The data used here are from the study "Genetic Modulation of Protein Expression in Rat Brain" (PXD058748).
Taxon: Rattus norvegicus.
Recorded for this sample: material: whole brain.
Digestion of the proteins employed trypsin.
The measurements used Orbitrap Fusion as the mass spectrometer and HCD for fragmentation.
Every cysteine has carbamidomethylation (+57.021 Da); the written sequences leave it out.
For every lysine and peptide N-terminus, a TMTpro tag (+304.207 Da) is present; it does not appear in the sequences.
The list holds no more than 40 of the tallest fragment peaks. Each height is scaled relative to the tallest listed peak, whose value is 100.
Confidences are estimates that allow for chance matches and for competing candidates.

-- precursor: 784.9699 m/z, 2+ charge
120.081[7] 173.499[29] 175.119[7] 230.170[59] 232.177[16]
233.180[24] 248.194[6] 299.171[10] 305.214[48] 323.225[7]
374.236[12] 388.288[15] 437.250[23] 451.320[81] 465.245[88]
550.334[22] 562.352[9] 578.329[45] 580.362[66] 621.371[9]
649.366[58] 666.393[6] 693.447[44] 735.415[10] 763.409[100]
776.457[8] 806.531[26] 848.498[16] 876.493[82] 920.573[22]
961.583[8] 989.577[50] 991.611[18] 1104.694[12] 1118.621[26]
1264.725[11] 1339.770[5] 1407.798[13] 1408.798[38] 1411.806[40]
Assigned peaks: 451.320 is y(1); 580.362 is y(2); 693.447 is y(3); 806.531 is y(4); 920.573 is y(5); 991.611 is y(6); 1104.694 is y(7); 465.245 is b(1); 578.329 is b(2); 649.366 is b(3); 763.409 is b(4); 876.493 is b(5); 989.577 is b(6); 1118.621 is b(7); 562.352 is y(2)-H2O; 437.250 is a(1); 550.334 is a(2); 621.371 is a(3); 735.415 is a(4); 848.498 is a(5); 961.583 is a(6); 776.457 is precursor-NH3++; 299.171 is internal-LAN; 305.214 is cleaved tag
Best match: CLANLIEK (confidence 99%)
Modified residues: only the fixed ones
Chemical formula: C57[13C]14H123N13[15N]4O19S
Calculated monoisotopic mass: 1567.9253 Da
Precursor error: -0.0 ppm
Share of listed intensity explained: 75%
Bond coverage: 7 of 7